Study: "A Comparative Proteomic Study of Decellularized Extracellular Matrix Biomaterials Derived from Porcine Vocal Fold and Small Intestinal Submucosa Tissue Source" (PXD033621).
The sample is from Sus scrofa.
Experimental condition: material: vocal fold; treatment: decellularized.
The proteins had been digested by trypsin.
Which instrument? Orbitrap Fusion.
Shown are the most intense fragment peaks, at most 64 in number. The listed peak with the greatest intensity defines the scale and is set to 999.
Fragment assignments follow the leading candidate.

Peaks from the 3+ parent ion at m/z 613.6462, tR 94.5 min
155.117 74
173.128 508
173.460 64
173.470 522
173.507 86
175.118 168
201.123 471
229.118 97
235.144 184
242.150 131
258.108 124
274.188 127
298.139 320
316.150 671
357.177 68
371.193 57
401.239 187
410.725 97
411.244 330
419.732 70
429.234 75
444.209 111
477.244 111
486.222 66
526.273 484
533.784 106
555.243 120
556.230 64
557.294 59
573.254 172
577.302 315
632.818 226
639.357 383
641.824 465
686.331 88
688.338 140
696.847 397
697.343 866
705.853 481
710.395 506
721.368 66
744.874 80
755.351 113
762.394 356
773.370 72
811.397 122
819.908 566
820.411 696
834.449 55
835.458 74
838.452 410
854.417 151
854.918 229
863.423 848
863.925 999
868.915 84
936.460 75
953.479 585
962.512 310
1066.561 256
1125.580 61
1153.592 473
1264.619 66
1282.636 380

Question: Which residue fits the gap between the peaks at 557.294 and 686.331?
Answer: Measured gap 129.037 versus residue mass 129.043: a match to glutamate (E).

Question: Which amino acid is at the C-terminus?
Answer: Arginine [R].

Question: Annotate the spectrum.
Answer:
a2	173.13
y1	175.12
b2	201.12
int(DL)	229.12
int(LQ)	242.15
int(QE)	258.11
y2	274.19
b3-H2O	298.14
b3	316.15
int(DLQ)	357.18
int(LQE)	371.19
a4	401.24
y7-H2O++	410.73
y3	411.24
y7++	419.73
b4	429.23
int(SDLQ)	444.21
y8++	477.24
int(DLQE)	486.22
y4	526.27
y9++	533.78
b5	557.29
y10++	577.30
y11-H2O++	632.82
y5	639.36
y11++	641.82
b6	686.33
y12-H2O++	696.85
y12-NH3++	697.34
y12++	705.85
y6	710.40
b7-H2O	755.35
y13++	762.39
b7	773.37
y14-NH3++	811.40
y14++	819.91
y14++ 13C	820.41
y7	838.45
y15-H2O++	854.42
y15-NH3++	854.92
y15++	863.42
y15++ 13C	863.93
y8-NH3	936.46
y8	953.48
y9	1066.56
y10	1153.59
y11-H2O	1264.62
y11	1282.64

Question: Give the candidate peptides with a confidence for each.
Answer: LSDLQESLDQALDHVR (confidence 99%)

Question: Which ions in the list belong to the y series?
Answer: y1, y2, y3, y4, y5, y6, y7, y8, y9, y10, y11, y12, y13, y14 and y15.

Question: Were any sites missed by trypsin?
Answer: Missed sites: 0.

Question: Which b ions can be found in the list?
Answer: b2, b3, b4, b5, b6 and b7.